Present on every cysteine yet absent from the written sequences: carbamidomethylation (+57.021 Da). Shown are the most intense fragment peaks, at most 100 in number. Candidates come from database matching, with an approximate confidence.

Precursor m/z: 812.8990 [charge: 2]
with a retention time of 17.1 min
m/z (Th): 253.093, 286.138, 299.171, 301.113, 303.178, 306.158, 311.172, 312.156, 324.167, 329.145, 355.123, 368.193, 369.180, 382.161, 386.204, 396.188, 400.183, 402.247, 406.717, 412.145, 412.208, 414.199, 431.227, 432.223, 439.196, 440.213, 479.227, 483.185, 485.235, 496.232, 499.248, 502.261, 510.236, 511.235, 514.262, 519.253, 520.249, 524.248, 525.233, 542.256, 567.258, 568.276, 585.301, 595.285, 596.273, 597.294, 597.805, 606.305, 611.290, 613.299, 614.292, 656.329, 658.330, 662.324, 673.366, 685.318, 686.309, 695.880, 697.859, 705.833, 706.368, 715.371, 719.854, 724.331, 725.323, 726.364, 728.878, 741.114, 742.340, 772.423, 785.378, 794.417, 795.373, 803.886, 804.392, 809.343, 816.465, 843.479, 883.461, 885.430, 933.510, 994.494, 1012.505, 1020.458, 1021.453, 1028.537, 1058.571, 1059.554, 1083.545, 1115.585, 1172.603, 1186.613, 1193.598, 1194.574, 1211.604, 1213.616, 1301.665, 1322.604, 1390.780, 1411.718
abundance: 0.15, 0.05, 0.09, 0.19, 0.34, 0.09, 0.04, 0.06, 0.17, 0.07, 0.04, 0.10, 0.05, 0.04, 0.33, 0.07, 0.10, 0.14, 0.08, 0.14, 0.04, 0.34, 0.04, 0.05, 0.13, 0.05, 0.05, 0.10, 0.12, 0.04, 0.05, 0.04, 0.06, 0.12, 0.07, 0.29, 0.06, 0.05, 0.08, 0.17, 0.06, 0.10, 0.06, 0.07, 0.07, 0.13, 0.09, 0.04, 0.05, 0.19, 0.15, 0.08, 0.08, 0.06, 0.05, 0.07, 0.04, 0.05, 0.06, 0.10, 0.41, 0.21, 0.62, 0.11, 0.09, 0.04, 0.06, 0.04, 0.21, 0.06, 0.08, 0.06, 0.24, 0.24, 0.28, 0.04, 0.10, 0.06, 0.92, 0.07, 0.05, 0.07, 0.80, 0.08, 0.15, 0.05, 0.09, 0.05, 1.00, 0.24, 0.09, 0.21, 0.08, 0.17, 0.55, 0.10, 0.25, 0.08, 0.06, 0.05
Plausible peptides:
* GADGLQAEAPPVSEQR	99%
Mods: none | Molecular formula: C67H109N21O26 | Calculated monoisotopic mass: 1623.7853 Da | Precursor error: -1.1 ppm | Explained intensity: 57% | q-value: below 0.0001 | Residues the ladder does not order: G1-G4, A9-P10, P11-V12, Q15-R16
What each peak is: 303.178 -> y2, 432.223 -> y3, 519.253 -> y4, 715.371 -> y6, 883.461 -> y8, 1012.505 -> y9, 1083.545 -> y10, 1211.604 -> y11, 606.305 -> y11²⁺, 301.113 -> b4, 414.199 -> b5, 542.256 -> b6, 613.299 -> b7, 742.340 -> b8, 1193.598 -> b13, 1322.604 -> b14, 794.417 -> y7-H2O, 994.494 -> y9-H2O, 1194.574 -> y11-NH3, 597.294 -> y11-H2O²⁺, 396.188 -> b5-H2O, 524.248 -> b6-H2O, 525.233 -> b6-NH3, 595.285 -> b7-H2O, 596.273 -> b7-NH3, 724.331 -> b8-H2O, 725.323 -> b8-NH3, 795.373 -> b9-H2O, 386.204 -> a5, 514.262 -> a6, 585.301 -> a7, 803.886 -> prec-H2O²⁺, 804.392 -> prec-NH3²⁺, 286.138 -> DGL internal, 299.171 -> GLQ internal, 329.145 -> QAE internal, 369.180 -> AEAP internal, 400.183 -> QAEA internal

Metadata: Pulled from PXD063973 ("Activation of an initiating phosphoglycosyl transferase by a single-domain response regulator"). Species: Myxococcus xanthus DK 1622. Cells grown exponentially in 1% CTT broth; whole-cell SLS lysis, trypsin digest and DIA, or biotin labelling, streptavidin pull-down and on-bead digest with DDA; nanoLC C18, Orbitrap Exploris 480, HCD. Sample conditions: strain: DK1622 background; material: cells. The proteins had been digested by trypsin. Acquisition details: instrument Orbitrap Exploris 480, fragmentation HCD.